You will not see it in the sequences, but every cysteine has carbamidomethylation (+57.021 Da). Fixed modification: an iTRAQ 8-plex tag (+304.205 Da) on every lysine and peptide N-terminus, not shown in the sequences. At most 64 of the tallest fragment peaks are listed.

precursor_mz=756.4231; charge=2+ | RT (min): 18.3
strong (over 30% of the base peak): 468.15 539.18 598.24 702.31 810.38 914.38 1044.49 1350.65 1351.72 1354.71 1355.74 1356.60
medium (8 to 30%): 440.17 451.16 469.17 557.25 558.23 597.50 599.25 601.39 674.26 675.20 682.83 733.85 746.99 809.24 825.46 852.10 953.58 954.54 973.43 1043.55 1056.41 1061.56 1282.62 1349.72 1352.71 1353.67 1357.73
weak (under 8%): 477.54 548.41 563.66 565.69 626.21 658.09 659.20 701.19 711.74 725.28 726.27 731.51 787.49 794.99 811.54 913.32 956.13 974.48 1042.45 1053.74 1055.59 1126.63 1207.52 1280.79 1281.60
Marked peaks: 440.17 -> a1, 451.16 -> y1, 468.15 -> b1, 469.17 -> b1 isotope, 539.18 -> b2, 598.24 -> y2, 599.25 -> y2 isotope, 674.26 -> a3, 702.31 -> b3, 810.38 -> y4, 811.54 -> y4 isotope, 914.38 -> b5, 973.43 -> y5, 974.48 -> y5 isotope, 1044.49 -> y6, 1061.56 -> b6
Best hit: YAYPDFK - good, 95%
Calculated monoisotopic mass: 1510.8281 Da
Precursor error: +2.3 ppm
Organism: Saccharomyces cerevisiae
Residues the ladder does not order: P4-D5

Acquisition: Derived from Saccharomyces cerevisiae. The peptides result from digestion with trypsin. Acquired with CID fragmentation. Fragment tolerance: 0.5 m/z.